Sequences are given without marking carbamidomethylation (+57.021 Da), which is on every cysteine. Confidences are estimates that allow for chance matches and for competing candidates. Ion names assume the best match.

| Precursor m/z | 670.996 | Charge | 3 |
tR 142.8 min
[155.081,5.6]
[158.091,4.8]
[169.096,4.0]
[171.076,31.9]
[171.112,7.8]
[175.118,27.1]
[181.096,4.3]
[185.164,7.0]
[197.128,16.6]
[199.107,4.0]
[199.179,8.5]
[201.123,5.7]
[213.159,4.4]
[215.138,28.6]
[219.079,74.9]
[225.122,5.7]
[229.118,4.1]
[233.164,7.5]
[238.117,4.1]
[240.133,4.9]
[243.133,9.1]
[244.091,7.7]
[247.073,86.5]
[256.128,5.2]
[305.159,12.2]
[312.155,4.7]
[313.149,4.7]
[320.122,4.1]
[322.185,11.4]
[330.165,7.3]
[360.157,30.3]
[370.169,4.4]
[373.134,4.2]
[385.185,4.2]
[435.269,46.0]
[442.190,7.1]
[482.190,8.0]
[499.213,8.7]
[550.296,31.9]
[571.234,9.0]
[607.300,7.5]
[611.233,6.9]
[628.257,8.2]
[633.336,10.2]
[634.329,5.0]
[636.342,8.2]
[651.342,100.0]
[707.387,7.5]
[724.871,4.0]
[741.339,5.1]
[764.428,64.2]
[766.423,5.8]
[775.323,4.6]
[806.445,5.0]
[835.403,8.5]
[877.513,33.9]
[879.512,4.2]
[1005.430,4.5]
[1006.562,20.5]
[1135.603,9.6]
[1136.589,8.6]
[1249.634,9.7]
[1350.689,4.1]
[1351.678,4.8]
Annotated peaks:
175.118,y1 +R
322.185,y2 +F
435.269,y3 +I
550.296,y4 +D
651.342,y5 +T
764.428,y6 +I
877.513,y7 +L
1006.562,y8 +E
1135.603,y9 +E
1249.634,y10 +N
1350.689,y11 +T
247.073,b2 +DM
360.157,b3 +L
1005.430,b9
158.091,y1-NH3
305.159,y2-NH3
633.336,y5-H2O
219.079,a2
155.081,int(GP)
171.112,int(PT-CO)
181.096,int(PT-H2O)
197.128,int(IT-H2O)
199.107,int(PT)
201.123,int(DI-CO)
215.138,int(IT)
225.122,int(EL-H2O)
229.118,int(DI)
238.117,int(GPT-H2O)
243.133,int(EL)
244.091,int(NE)
256.128,int(GPT)
312.155,int(ITD-H2O)
313.149,int(PTN)
330.165,int(ITD)
370.169,int(GPTN)
373.134,int(NEE)
442.190,int(PTNE)
571.234,int(PTNEE)
Best match: DMLFGPTNEELITDIFR
Posterior probability: 99%
Other possibilities: none
Modified residues: none
Chemical formula: C90H139N21O29S
Monoisotopic mass: 2009.9768 Da
Bonds covered: 13 of 16
From protein: Proline--tRNA ligase (proS, Q5LUD3)
Protein positions: 103-119
Organism: Ruegeria pomeroyi
Observed mass: 2009.966 Da
Stretches of unproven order: D1-M2, F4-P6

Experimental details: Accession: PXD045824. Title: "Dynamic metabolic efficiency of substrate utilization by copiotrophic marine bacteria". The study covers Alteromonas macleodii and Ruegeria pomeroyi DSS-3. Experimental condition: strain: DSS-3; material: cells; medium: glucose + acetate. Enzymatic digestion was performed using trypsin. Acquisition instrument: Orbitrap Fusion.